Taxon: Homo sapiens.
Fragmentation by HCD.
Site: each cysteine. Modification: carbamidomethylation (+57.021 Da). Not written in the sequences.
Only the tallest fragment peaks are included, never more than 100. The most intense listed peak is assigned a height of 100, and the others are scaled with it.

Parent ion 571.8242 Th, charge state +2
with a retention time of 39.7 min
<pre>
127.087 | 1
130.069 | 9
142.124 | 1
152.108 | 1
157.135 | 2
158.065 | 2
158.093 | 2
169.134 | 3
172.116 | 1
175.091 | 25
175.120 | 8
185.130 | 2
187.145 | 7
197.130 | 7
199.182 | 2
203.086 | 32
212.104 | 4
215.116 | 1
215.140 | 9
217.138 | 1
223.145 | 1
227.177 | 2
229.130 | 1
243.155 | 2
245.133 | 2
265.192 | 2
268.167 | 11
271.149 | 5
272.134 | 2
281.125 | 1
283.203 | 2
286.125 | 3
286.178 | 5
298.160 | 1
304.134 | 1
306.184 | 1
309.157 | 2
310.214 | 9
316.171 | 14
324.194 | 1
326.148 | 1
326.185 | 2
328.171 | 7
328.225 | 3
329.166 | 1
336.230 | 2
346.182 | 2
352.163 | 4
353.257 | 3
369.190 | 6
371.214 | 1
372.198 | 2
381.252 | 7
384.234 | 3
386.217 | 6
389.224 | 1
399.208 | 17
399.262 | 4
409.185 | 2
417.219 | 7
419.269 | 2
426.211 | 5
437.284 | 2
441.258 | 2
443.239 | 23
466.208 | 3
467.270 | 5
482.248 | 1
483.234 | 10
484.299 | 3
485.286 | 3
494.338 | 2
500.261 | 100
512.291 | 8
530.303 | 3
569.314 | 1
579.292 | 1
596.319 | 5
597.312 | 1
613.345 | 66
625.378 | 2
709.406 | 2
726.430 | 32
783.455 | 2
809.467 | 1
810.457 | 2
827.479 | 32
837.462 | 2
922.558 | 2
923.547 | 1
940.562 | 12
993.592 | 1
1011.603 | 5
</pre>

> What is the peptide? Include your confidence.
1. MALTLLGGPNR - 0.99

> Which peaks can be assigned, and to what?
y1 175.120, y3 386.217, y4 443.239, y5 500.261, y6 613.345, y7 726.430, y8 827.479, y9 940.562, y10 1011.603, b2 203.086, b3 316.171, b4 417.219, b5 530.303, y1-NH3 158.093, y2-NH3 272.134, y3-NH3 369.190, y4-NH3 426.211, y5-NH3 483.234, y6-NH3 596.319, y7-NH3 709.406, y8-H2O 809.467, y8-NH3 810.457, y9-H2O 922.558, y10-H2O 993.592, b3-H2O 298.160, b4-H2O 399.208, b5-H2O 512.291, b6-H2O 625.378, a2 175.091, a4 389.224, int(AL-CO) 157.135, int(AL) 185.130, int(LT-CO) 187.145, int(LT-H2O) 197.130, int(LL-CO) 199.182, int(PN) 212.104, int(LT) 215.140, int(LL) 227.177, int(ALT-H2O) 268.167, int(ALT) 286.178, int(LTL-H2O) 310.214, int(GGPN) 326.148, int(LTL) 328.225, int(ALTL) 399.262